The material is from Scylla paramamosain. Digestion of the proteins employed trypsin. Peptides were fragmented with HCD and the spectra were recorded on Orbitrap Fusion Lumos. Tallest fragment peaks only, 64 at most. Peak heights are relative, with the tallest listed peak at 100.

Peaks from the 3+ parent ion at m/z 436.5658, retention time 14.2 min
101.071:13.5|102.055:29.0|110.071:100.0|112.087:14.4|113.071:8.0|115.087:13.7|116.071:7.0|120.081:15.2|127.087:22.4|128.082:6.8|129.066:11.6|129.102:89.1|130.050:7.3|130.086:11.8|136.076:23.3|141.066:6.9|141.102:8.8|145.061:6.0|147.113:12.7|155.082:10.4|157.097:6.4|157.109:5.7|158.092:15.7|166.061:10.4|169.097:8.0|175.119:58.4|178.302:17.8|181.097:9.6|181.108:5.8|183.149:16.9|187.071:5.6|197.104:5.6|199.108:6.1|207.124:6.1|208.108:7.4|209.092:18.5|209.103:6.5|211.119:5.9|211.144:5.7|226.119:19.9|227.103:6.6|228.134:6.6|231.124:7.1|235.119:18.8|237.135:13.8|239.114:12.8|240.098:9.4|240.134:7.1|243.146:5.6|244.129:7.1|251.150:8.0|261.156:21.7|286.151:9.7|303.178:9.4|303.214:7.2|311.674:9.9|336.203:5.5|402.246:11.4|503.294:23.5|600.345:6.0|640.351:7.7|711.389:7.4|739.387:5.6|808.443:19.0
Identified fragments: Imm-Q 101.071, Imm-H 110.071, Imm-R-17 112.087, b_2 145.061, y_1-18 157.109, y_1-17 158.092, y_1 175.119, b_3-18 226.119, int VAG 228.134, y_5-18^2 243.146, b_3 244.129, y_3-17 286.151, y_3 303.178, y_6-18^2 311.674, y_4 402.246, y_5 503.294, y_6 640.351, y_7 711.389, y_8 808.443
Sequences that fit: {"SGVQQPAHTVAGR": "99%"}
Mods: none
Chemical formula: C54H90N20O18
Monoisotopic mass: 1306.6742 Da
Backbone bonds with an ion: 9 of 12
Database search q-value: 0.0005
Protein's organism: Scylla paramamosain
Observed mass: 1306.676 Da